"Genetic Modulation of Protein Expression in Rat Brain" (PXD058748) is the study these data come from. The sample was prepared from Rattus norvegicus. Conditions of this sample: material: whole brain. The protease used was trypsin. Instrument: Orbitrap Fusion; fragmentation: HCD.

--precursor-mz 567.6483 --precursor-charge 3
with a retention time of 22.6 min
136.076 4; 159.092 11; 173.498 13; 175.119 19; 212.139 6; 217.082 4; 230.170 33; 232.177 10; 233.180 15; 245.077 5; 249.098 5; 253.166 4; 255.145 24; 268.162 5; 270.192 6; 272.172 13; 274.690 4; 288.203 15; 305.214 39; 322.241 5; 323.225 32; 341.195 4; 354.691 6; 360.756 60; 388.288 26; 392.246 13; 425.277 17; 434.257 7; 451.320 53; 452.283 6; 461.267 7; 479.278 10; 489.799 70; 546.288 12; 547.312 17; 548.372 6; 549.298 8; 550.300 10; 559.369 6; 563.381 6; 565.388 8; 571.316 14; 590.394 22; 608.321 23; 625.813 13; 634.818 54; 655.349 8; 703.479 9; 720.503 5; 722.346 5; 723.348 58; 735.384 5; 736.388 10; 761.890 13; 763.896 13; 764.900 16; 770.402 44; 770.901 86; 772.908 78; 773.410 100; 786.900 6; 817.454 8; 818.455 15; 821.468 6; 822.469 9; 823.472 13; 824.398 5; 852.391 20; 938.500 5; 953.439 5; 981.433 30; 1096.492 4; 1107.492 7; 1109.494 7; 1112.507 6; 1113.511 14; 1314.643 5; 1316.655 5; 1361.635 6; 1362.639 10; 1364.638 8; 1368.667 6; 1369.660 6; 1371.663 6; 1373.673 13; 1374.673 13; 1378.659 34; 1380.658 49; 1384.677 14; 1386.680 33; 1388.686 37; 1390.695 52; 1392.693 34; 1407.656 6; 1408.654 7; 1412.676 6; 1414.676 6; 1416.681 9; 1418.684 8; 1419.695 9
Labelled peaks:
451.32: y(1)
720.50: y(3)
360.76: y(3)^2+
425.28: y(4)^2+
489.80: y(5)^2+
547.31: y(6)^2+
655.35: y(8)^2+
392.25: b(1)
479.28: b(2)
608.32: b(3)
723.35: b(4)
852.39: b(5)
981.43: b(6)
625.81: b(8)^2+
590.39: y(2)-NH3
703.48: y(3)-NH3
461.27: b(2)-H2O
824.40: a(5)
953.44: a(6)
305.21: whole tag
First choice: [TMTpro]-SSEDEELRK[TMTpro]
Certainty: secure
Modified residues: a TMTpro tag on the N-terminus and a TMTpro tag on K9
Formula: C59[13C]14H123N15[15N]4O26
Theoretical neutral mass: 1699.9238 Da
Mass error: -0.4 ppm
Share of listed intensity explained: 28%
Source protein: Serine/threonine-protein phosphatase 1 regulatory subunit 10 (Ppp1r10, O55000)
Taxon: Rattus norvegicus
Measured neutral mass: 1699.923 Da
Order not fixed by the main ion series: L7-R8